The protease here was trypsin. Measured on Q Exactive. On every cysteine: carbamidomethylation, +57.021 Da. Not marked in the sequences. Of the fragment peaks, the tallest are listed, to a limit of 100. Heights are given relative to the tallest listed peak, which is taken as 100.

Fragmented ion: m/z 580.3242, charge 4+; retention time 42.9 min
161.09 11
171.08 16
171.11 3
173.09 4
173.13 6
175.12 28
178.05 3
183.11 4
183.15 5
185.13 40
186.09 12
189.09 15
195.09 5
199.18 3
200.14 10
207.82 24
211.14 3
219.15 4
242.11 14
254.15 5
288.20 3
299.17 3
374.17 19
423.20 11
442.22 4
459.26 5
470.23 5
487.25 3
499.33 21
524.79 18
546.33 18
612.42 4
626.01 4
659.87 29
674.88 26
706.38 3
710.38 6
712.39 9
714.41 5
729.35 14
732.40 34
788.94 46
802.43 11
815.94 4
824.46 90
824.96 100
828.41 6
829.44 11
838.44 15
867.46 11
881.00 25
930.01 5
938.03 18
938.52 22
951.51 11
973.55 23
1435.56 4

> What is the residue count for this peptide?
Peptide length = 21 residues.

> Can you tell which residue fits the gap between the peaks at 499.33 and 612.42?
The difference is 113.09, which corresponds to leucine or isoleucine (L/I), residue mass 113.08.

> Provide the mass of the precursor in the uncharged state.
2317.268 Da, which is the difference m/z − 1.00728 multiplied by 4.

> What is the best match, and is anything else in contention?
AISTANIALDAADRHWIPVKR, probability 0.99

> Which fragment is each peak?
y14++ M+1 824.96
y14++ 824.46
y13++ 788.94
b2 185.13
y12++ 732.40
y1 175.12
y11++ 674.88
y15++ 881.00
y17++ 973.55
y16++ M+1 938.52
y4 499.33
STAN internal 374.17
y8++ 546.33
y16++ 938.03
ST-H2O internal 171.08
ST internal 189.09
AN internal 186.09
ST-CO internal 161.09
b3-H2O 254.15
IP-CO internal 183.15
y5 612.42
y14-NH3++ 815.94
TA internal 173.09
IP internal 211.14
ANI internal 299.17

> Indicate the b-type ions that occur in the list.
b2.

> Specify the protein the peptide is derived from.
2,3-bisphosphoglycerate-dependent phosphoglycerate mutase (gpmA, A0A9R0NQX3), residues 64 to 84.

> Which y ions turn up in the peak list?
y1, y4, y5, y8, y11, y12, y13, y14, y15, y16 and y17.

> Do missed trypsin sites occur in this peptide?
2: after R14 and K20.